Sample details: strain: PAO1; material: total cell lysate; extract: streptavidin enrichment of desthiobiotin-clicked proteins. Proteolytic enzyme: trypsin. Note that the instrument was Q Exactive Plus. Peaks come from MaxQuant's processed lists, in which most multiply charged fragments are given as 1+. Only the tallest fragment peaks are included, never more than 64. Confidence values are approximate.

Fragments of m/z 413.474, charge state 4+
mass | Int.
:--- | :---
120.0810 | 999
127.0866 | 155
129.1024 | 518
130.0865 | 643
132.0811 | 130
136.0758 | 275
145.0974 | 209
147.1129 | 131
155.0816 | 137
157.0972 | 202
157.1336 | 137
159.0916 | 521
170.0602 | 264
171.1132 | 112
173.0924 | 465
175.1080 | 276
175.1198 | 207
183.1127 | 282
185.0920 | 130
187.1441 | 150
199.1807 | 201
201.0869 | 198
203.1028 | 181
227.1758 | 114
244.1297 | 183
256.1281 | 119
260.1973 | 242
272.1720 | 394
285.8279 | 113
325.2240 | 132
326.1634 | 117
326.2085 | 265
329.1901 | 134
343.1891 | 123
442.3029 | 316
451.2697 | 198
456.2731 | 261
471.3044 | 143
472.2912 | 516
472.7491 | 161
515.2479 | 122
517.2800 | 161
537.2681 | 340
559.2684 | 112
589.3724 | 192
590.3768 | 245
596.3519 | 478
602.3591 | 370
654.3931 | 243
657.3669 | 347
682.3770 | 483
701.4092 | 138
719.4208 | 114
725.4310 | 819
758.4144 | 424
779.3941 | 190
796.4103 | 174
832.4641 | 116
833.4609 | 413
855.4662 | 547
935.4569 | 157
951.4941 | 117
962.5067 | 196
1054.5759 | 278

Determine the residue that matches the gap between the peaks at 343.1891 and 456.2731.
They sit 113.0840 apart, and that matches leucine or isoleucine (L/I) (residue mass 113.0841).

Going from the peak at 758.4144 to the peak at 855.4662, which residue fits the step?
Measured gap 97.0518 versus residue mass 97.0528: a match to proline (P).

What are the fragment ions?
  175.1198 y(1)
  272.1720 y(2)
  471.3044 y(4)
  657.3669 y(6)
  329.1901 y(6) 2+
  758.4144 y(7)
  855.4662 y(8)
  285.8279 y(8) 3+
  343.1891 b(2)
  456.2731 b(3)
  682.3770 b(5)
  796.4103 b(6)
  951.4941 y(9)-H2O
  326.1634 b(2)-NH3
  779.3941 b(6)-NH3
  256.1281 int. PTG
  159.0916 immonium W

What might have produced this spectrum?
WRLPENPTGEAKPR
Chance of being right: 99%